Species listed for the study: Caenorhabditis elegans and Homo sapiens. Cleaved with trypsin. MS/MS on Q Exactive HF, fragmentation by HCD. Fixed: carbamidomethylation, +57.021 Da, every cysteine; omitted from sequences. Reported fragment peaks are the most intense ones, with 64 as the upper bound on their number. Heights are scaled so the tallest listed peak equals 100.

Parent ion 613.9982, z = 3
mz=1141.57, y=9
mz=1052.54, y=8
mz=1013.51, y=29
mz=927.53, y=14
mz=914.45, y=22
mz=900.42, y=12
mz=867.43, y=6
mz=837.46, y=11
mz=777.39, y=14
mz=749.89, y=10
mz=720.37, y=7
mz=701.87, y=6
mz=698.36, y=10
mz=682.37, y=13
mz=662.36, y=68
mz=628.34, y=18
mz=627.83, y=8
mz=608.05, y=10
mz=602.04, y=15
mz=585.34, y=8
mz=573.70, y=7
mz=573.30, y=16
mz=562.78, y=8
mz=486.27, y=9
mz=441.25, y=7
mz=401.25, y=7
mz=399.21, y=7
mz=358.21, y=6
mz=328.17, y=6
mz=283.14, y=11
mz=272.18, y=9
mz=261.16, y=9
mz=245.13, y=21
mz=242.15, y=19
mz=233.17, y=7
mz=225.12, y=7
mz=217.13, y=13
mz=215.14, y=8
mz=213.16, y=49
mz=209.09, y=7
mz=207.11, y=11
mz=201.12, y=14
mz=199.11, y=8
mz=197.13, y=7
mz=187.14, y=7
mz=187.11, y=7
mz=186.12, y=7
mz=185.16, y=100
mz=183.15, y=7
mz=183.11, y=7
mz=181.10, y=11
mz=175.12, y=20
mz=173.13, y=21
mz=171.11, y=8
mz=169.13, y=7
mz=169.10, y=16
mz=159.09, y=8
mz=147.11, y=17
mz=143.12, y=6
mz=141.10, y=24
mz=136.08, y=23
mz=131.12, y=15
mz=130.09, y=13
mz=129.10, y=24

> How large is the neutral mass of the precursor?
1838.973 Da, where the mass equals 3 times (m/z − 1.00728).

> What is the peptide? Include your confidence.
- LVEPFLQVHDPATFAR | 0.99

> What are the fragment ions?
185.16: a2; 662.36: y6; 213.16: b2; 1013.51: y9; 914.45: y8; 175.12: y1; 777.39: y7; 749.89: y13^2; 486.27: int(PFLQ); 1141.57: y10; 562.78: y10-17^2; 585.34: int(PFLQV); 627.83: y11^2; 358.21: int(PFL)